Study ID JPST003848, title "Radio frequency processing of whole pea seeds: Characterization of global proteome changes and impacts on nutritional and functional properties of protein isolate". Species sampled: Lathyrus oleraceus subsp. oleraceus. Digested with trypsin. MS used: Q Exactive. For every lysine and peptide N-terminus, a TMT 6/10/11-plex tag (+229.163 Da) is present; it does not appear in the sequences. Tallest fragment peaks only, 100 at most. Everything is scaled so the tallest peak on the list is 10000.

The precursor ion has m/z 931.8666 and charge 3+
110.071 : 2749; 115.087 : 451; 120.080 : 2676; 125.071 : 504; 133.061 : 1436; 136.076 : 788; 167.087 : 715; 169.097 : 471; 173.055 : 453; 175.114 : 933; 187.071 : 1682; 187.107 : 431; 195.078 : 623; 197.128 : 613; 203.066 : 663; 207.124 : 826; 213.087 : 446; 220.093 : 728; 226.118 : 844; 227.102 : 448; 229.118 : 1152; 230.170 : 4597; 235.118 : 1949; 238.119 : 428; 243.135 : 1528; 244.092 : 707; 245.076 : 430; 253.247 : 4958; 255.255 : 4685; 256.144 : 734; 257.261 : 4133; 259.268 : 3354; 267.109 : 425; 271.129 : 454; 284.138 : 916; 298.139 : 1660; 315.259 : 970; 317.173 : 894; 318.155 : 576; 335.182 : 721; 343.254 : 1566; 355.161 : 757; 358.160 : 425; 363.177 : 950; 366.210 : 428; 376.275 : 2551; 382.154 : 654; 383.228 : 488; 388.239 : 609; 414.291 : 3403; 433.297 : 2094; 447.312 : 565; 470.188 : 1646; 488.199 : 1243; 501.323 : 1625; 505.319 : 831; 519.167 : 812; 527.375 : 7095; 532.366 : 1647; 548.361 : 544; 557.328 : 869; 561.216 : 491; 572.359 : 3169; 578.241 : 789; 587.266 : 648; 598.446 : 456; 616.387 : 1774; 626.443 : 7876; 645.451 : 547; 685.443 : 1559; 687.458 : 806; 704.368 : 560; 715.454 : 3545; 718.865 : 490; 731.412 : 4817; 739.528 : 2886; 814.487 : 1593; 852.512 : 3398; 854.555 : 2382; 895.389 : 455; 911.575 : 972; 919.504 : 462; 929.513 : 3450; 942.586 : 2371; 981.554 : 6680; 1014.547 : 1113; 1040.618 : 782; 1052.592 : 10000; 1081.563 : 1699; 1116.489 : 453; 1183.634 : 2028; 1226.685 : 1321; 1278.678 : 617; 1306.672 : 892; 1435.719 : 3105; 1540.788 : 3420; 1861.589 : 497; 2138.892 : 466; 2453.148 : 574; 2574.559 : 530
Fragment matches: 376.275 [y_1], 433.297 [y_2], 532.366 [y_3], 645.451 [y_4], 942.586 [y_7], 616.387 [b_4], 715.454 [b_5], 852.512 [b_6], 981.554 [b_7], 1052.592 [b_8], 1183.634 [b_9], 1540.788 [b_12], 687.458 [a_5], 298.139 [internal-PAE], 358.160 [internal-LED], 110.071 [imm H], 230.170 [tag ion]
Candidate peptides: {"TLTAVHEAMLEDVVLPAEIVGK": "confident, 98%"}
Mods: only the fixed ones
Elemental formula: C120[13C]8H215N27[15N]2O37S
Monoisotopic mass: 2792.5763 Da
Mass error: +0.6 ppm
Explained intensity: 31%
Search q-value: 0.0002